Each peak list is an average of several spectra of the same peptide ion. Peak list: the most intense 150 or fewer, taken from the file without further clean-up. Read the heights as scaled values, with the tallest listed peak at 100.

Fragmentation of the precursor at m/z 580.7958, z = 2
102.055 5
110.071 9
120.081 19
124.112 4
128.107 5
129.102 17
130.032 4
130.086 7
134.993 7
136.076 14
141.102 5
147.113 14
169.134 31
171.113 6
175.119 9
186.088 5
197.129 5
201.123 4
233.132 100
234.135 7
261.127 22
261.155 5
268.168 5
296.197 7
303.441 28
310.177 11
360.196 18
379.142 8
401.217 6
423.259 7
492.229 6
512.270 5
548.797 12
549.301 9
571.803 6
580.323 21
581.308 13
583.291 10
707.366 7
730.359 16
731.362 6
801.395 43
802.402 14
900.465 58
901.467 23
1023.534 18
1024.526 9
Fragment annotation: 120.081 [immonium F]; 129.102 [y(1)-H2O]; 130.086 [y(1)-NH3]; 136.076 [immonium Y]; 147.113 [y(1)]; 171.113 [int(VA)]; 197.129 [b(2)-CH4SO]; 233.132 [a(2)]; 234.135 [a(2) isotope]; 261.127 [b(2)]; 296.197 [b(3)-CH4SO]; 310.177 [y(2)]; 360.196 [b(3)]; 379.142 [int(AFC(cam))]; 423.259 [y(3)]; 492.229 [int(AFC(cam)L)]; 548.797 [precursor-CH4SO++]; 549.301 [precursor-CH4SO++ isotope]; 583.291 [y(4)]; 730.359 [y(5)]; 731.362 [y(5) isotope]; 801.395 [y(6)]; 802.402 [y(6) isotope]; 900.465 [y(7)]; 901.467 [y(7) isotope]
Interpretation: M(ox)IVAFC(cam)LYK
Probability: 99%
Also possible: none
Chemical formula: C54H85N11O13S2
Share of listed intensity explained: 68%
Bonds covered: 7 of 8
Organism: Escherichia coli
Order not fixed by the main ion series: M1-I2

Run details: In terms of species, the sample is from Escherichia coli. MS/MS fragmentation: HCD.